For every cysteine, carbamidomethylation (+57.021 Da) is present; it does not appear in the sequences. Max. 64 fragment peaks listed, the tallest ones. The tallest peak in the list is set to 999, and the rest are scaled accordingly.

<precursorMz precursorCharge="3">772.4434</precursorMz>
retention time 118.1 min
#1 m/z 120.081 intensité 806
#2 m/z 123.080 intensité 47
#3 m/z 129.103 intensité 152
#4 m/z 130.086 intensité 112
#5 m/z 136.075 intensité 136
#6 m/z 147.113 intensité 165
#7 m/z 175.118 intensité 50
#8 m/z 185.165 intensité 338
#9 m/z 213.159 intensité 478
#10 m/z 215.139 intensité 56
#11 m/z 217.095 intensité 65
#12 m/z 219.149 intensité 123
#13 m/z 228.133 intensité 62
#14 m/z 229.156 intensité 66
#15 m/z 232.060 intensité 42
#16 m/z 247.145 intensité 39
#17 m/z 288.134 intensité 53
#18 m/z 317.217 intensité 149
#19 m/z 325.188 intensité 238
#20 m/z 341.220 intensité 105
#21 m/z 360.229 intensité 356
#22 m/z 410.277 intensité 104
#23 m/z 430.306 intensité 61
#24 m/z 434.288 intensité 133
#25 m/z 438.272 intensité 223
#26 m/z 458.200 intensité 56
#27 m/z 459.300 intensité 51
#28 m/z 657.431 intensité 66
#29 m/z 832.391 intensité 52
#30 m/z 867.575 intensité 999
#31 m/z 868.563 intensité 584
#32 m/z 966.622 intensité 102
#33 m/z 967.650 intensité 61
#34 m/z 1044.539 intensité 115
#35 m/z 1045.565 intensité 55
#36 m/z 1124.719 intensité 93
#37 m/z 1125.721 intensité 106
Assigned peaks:
ion	m/z
Imm-F	120.081
y1-H2O	129.103
y1-NH3	130.086
y1	147.113
a2	185.165
b2	213.159
internal FV-CO	219.149
internal VQ	228.133
internal FV	247.145
y3	317.217
internal PLN	325.188
internal LNL	341.220
b3	360.229
y4	430.306
y8++	434.288
internal PLNL	438.272
b4	459.300
y6	657.431
y8	867.575
y9	966.622
b11	1044.539
y11	1124.719
y11 iso1	1125.721
Putative peptide: VIFVQGGGTGQFSAVPLNLIGLK
Confidence in the match: 99%
Modifications: none; Formula: C108H175N27O29; Theoretical neutral mass: 2314.3049 Da; Precursor error: +1.5 ppm; Explained intensity: 78%; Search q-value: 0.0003; Precursor neutral mass: 2314.308 Da; Order not shown by the fragments: V1-I2, Q5-Q11, S13-A14, P16-L17, N18-L19, G21-L22

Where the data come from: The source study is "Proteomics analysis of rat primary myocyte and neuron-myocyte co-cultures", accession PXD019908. Source organism: Rattus norvegicus. Conditions of this sample: material: neonatal cardiomyocyte and sympathetic neuron co-culture cells; treatment: co-culture with sympathetic stellate neurons. Enzyme: trypsin. Spectrometer: Q Exactive.